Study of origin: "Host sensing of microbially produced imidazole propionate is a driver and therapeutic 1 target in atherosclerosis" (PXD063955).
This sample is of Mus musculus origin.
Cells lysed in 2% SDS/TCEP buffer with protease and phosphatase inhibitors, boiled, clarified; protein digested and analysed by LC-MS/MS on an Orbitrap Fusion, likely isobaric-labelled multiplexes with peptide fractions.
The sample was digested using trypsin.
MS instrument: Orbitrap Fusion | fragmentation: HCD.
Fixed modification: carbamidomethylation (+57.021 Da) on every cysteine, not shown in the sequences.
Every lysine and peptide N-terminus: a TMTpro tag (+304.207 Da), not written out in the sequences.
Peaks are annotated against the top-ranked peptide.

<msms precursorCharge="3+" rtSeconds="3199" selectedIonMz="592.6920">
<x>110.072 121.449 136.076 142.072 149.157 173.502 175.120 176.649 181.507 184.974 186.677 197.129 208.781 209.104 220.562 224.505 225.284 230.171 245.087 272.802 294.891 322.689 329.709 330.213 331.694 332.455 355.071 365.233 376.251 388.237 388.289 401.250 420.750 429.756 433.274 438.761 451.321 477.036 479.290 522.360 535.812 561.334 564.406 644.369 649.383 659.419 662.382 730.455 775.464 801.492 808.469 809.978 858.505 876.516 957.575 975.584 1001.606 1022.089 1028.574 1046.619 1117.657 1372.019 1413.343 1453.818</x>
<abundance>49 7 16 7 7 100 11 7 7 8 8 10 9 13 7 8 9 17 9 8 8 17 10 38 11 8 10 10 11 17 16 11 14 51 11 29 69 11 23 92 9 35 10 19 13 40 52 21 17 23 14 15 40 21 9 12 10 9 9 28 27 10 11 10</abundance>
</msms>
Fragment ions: 451.321 -> y1 +K | 522.360 -> y2 +A | 659.419 -> y3 +H | 330.213 -> y3++ | 730.455 -> y4 +A | 801.492 -> y5 +A | 401.250 -> y5++ | 1001.606 -> y7 +TV | 376.251 -> b1 +A | 433.274 -> b2 +G | 561.334 -> b3 +Q | 662.382 -> b4 +T | 775.464 -> b5 +I | 876.516 -> b6 +T | 975.584 -> b7 +V | 1046.619 -> b8 +A | 1117.657 -> b9 +A | 644.369 -> b4-H2O | 858.505 -> b6-H2O | 957.575 -> b7-H2O | 209.104 -> int(AH) | 110.072 -> Imm-H
Hits: {"AGQTITVAAHAK": "almost certain, 99%"}
Elemental formula: C66[13C]14H136N18[15N]4O22 | Precursor error: -0.5 ppm | Taxon: Mus musculus